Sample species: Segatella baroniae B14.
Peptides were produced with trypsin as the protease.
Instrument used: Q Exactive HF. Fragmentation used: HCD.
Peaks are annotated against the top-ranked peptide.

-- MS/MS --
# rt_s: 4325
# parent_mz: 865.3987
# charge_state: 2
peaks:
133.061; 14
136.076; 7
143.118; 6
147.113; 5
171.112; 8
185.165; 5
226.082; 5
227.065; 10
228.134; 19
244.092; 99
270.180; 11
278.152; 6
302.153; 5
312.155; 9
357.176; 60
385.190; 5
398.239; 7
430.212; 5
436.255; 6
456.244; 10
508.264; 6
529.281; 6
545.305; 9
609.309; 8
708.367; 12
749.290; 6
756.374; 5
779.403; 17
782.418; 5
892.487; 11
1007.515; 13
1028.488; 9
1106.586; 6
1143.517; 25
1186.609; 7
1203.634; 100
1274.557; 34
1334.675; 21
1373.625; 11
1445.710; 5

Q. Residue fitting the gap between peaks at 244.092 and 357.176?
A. The residue matching the gap of 113.084 is leucine or isoleucine (L/I), residue mass 113.084.

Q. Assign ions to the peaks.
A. 147.11 (y1) | 226.08 (b2-H2O) | 227.07 (b2-NH3) | 244.09 (b2) | 278.15 (y2) | 357.18 (b3) | 456.24 (b4) | 508.26 (y4) | 609.31 (y5) | 756.37 (y6) | 1028.49 (y9) | 1143.52 (y10) | 1274.56 (y11) | 1373.63 (y12)

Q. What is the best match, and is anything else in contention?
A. DQLVMN(deam)GNTFTMVMK
Confidence: very strong, 98%
Next best: none

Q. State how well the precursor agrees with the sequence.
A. Compared with the calculated m/z (865.4015), the error amounts to -3.3 ppm.